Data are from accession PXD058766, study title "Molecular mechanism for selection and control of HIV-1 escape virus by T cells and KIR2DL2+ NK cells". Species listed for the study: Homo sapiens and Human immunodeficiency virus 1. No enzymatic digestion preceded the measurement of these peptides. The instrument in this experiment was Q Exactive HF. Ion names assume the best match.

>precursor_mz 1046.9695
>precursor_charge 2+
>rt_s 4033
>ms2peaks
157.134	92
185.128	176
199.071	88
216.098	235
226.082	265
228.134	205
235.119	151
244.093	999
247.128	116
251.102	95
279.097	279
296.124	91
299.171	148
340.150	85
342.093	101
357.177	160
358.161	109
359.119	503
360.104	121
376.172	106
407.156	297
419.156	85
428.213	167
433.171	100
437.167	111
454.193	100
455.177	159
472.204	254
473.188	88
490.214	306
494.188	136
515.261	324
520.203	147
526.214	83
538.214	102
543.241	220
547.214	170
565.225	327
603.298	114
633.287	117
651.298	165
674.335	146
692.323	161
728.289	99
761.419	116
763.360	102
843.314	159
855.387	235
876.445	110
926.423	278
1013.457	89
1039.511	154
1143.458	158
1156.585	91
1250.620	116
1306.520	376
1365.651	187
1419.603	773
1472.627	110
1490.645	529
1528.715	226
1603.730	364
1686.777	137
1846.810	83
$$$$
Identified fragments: {"247.128": "y2 +DL", "376.172": "y3 +E", "490.214": "y4 +N", "603.298": "y5 +L", "674.335": "y6 +A", "1250.620": "y11", "1365.651": "y12 +D", "1528.715": "y13 +Y", "1686.777": "y15 +SA", "279.097": "b2 +YD", "407.156": "b3 +Q", "494.188": "b4 +S", "565.225": "b5 +A", "728.289": "b6 +Y", "843.314": "b7 +D", "1143.458": "b10 +GKD", "1306.520": "b11 +Y", "1419.603": "b12 +I", "1490.645": "b13 +A", "1603.730": "b14 +L", "1846.810": "b16 +NE", "358.161": "y3-H2O", "472.204": "y4-H2O", "473.188": "y4-NH3", "547.214": "b5-H2O", "1472.627": "b13-H2O", "251.102": "a2", "157.134": "internal IA-CO", "185.128": "internal IA", "216.098": "internal QS", "228.134": "internal LN", "244.093": "internal DQ", "299.171": "internal ALN", "357.177": "internal LNE", "359.119": "internal NED", "428.213": "internal ALNE", "437.167": "internal SAYD"}
Suggested sequence: YDQSAYDGKDYIALNEDL
Match probability: 99%
Molecular formula: C92H133N21O35
Theoretical neutral mass: 2091.9273 Da
Mass error: -1.4 ppm
Matched intensity: 69%
Bonds covered: 13 of 17
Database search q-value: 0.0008
From protein: HLA class I histocompatibility antigen, C alpha chain (HLA-C, P10321)
Protein positions: 137-154
Species: Homo sapiens